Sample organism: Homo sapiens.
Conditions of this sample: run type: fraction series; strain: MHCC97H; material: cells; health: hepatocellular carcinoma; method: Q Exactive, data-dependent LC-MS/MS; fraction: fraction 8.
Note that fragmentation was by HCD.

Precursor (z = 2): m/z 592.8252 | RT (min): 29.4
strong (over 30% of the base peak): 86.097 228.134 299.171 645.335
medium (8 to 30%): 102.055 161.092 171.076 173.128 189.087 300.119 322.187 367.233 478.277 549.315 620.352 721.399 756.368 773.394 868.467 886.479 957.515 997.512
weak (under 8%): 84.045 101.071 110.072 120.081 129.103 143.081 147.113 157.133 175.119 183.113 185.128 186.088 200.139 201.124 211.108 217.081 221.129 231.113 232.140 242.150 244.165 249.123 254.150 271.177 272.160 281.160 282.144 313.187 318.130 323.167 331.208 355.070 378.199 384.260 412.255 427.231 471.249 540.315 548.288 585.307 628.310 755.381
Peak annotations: imm(E-H2O) (84.045); imm(L/I) (86.097); imm(Q) (101.071); imm(E) (102.055); imm(F) (120.081); internal AL-CO (157.133); y1 (175.119); internal AL (185.128); internal NA (186.088); a2 (200.139); b2-NH3 (211.108); b2 (228.134); internal LQ (242.150); a3 (271.177); b3-H2O (281.160); b3-NH3 (282.144); b3 (299.171); internal ALQ (313.187); y2 (322.187); y5 2+ (323.167); y6-H2O 2+ (378.199); a4 (384.260); b4 (412.255); internal NALQ (427.231); b5 (540.315); y4 (548.288); y5-NH3 (628.310); y5 (645.335); y6-H2O (755.381); y6-NH3 (756.368); y6 (773.394); y7-H2O (868.467); y7 (886.479); y8 (957.515)
Putative IDs:
* LNALQPPEFR (99%)
PTMs: none | Elemental formula: C54H85N15O15 | Bond coverage: 7 of 9 | Protein: Vacuolar ATPase assembly integral membrane protein VMA21 (VMA21, Q3ZAQ7) | Taxon: Homo sapiens